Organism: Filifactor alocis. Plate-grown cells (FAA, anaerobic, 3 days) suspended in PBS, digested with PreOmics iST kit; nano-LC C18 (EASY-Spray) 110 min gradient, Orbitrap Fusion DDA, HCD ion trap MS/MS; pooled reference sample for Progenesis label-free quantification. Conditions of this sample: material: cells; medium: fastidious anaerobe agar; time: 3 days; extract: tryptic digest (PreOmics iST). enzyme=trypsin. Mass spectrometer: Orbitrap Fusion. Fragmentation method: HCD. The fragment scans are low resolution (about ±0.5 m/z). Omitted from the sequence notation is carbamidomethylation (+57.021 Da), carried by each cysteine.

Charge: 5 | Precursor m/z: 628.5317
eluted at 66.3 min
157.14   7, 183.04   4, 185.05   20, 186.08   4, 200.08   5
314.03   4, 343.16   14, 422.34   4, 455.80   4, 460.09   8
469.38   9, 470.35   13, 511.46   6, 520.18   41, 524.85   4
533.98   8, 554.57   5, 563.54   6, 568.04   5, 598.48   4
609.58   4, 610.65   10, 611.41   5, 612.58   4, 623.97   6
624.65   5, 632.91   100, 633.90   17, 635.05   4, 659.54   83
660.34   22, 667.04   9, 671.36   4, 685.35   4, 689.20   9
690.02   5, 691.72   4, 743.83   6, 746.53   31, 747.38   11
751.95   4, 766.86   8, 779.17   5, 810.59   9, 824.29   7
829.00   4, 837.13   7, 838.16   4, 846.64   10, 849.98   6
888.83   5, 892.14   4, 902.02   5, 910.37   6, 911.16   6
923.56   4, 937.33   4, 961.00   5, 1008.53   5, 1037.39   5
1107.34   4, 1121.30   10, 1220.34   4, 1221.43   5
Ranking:
* IAADGEGASHLVVVEAQNLPTEHDARLVAR [0.99]
Molecular formula: C134H220N42O45
Organism: Filifactor alocis
Neutral mass: 3137.622 Da
Residues whose order the peaks leave open: I1-A2, A3-V12, V14-A16, P20-E22, H23-R30
Interpreted peaks:
632.91	y11^2
746.53	y13^2
185.05	b2
1121.30	b12
610.65	b13^2
810.59	y14^2
689.20	y12^2
469.38	y8^2